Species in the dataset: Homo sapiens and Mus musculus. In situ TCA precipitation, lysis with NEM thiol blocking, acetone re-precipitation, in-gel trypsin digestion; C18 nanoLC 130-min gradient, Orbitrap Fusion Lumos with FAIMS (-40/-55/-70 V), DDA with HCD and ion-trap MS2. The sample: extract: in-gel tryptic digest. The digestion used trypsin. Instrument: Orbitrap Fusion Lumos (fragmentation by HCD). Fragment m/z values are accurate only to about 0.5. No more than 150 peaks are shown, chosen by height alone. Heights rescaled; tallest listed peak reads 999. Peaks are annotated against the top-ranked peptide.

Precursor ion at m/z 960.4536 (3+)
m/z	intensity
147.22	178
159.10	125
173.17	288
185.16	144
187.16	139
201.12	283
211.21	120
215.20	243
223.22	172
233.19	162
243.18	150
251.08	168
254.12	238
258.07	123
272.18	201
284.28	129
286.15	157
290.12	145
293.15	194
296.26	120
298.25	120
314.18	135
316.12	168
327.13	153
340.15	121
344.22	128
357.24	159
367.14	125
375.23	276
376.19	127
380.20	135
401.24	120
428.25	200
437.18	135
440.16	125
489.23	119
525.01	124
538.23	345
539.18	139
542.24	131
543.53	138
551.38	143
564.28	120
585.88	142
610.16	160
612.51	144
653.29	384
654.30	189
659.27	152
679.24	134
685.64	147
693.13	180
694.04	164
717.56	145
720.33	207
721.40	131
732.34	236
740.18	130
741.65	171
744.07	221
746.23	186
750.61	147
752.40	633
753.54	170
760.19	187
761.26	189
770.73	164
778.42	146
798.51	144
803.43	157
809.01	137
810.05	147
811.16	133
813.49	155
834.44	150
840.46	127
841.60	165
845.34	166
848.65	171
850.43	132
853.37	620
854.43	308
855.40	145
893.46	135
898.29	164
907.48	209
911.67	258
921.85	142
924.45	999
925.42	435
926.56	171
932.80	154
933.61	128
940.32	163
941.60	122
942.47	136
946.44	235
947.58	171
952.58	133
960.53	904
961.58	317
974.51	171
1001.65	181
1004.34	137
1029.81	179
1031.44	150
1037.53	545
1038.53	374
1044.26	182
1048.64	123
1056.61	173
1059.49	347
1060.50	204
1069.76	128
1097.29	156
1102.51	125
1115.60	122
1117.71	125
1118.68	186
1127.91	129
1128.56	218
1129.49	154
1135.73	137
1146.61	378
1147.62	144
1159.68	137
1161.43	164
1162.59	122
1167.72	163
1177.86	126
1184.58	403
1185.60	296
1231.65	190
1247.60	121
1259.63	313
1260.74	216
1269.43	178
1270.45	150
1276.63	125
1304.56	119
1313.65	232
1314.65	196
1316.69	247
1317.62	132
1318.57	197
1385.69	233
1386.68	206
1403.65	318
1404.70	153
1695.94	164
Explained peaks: y(1) 147.22, y(2) 375.23, y(3) 538.23, y(4) 653.29, y(5) 752.40, y(6) 853.37, y(7) 924.45, y(8) 1037.53, y(9) 1184.58, y(10) 1313.65, b(2) 215.20, b(3) 286.15, b(5) 564.28, b(6) 720.33, b(8) 946.44, b(9) 1059.49, b(10) 1146.61, b(11) 1259.63, b(12) 1316.69, b(13) 1403.65, b(15)++ 848.65, y(2)-H2O 357.24, b(10)-H2O 1128.56, b(13)-H2O 1385.69, a(2) 187.16, y(3) 13C 539.18, y(4) 13C 654.30, y(5) 13C 753.54, y(6) 13C 854.43, y(7) 13C 925.42, b(8) 13C 947.58, y(8) 13C 1038.53, b(9) 13C 1060.50, b(10)-H2O 13C 1129.49, b(10) 13C 1147.62, y(9) 13C 1185.60, b(11) 13C 1260.74, y(10) 13C 1314.65, b(12) 13C 1317.62, b(13)-H2O 13C 1386.68, b(13) 13C 1404.70
Top hit: VDAYDRPELSLGSYEFLATVDYC(nem)K, 99%
Chemical formula: C130H191N29O43S
Calculated mass: 2878.3371 Da
Explained intensity: 40%
Order not shown by the fragments: V1-D2, Y4-D5, P7-E8